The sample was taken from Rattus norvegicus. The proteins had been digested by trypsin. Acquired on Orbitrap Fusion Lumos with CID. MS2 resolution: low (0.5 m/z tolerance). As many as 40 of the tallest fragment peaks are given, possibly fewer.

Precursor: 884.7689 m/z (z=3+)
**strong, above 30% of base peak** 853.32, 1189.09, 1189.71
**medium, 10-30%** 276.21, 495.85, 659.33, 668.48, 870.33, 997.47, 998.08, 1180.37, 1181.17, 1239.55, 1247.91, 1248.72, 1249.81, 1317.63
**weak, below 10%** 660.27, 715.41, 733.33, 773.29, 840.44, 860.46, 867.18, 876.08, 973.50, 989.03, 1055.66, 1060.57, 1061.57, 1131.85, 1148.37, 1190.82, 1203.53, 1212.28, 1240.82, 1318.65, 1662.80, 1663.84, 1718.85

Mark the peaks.
1189.09 b(17)++ | 668.48 y(9)++ | 276.21 y(2)+ | 659.33 b(4)+ or b(10)++ | 1180.37 b(17)-H2O++ | 1317.63 b(10)+ | 495.85 y(6)++ | 997.47 y(15)++ | 1239.55 b(18)++ | 1662.80 b(13)+ or y(12)-NH3+ | 1318.65 b(10)+ M+1 | 1148.37 y(18)++ | 973.50 b(7)+ | 1131.85 b(16)++ | 860.46 b(6)+ | 840.44 y(12)++ | 773.29 b(5)+

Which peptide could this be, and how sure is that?
[TMT6plex]-QGEDNSITQDTEDLEK[TMT6plex]DTR [confident, 99%]

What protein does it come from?
Protein LYRIC (Mtdh, Q9Z1W6), residues 451 to 469.

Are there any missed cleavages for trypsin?
Missed after K16; count 1.

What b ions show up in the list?
b5, b6, b7, b10, b16, b17 and b18.